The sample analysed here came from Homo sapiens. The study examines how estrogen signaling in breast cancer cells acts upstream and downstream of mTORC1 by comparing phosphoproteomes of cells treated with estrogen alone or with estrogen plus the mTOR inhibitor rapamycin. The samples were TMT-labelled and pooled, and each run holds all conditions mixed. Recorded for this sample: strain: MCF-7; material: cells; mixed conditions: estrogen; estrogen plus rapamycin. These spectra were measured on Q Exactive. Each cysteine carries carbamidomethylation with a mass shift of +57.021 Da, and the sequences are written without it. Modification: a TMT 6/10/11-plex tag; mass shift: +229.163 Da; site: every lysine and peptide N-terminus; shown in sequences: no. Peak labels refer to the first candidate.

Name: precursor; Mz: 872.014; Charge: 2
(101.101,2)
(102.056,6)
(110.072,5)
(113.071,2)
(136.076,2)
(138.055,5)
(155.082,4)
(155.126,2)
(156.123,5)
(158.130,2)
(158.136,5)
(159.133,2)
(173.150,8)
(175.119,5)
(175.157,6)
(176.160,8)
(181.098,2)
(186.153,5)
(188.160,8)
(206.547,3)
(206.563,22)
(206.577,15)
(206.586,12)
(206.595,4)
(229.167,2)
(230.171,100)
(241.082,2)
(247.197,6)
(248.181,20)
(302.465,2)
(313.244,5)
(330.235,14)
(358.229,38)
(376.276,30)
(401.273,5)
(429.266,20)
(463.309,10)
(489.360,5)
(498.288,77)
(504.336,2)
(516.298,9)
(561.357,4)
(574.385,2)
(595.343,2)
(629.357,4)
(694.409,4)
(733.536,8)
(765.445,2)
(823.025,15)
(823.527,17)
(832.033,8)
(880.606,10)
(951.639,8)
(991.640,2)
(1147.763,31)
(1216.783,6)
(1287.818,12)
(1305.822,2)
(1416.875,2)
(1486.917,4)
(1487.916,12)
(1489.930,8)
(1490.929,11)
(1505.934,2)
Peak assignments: 376.276 y1, 733.536 y2, 880.606 y3, 951.639 y4, 1147.763 y6, 574.385 y6++, 358.229 b1, 429.266 b2, 1216.783 y7-H3PO4, 1287.818 y8-H3PO4, 498.288 b3-H3PO4, 595.343 b4-H3PO4, 694.409 b5-H3PO4, 765.445 b6-H3PO4, 330.235 a1, 401.273 a2, 823.025 precursor-H3PO4++, 230.171 cleaved tag, 823.527 precursor-H3PO4++ M+1
Putative peptide: QAS[Phospho]PVAFKK [high, 99%]
Chemical formula: C69[13C]12H135N15[15N]3O21P; Monoisotopic mass: 1742.0100 Da; Explained intensity: 61%; From protein: Neuropeptide Y receptor type 1 (NPY1R, P25929); Organism: Homo sapiens; Precursor neutral mass: 1742.013 Da; Residues the ladder does not order: P4-V5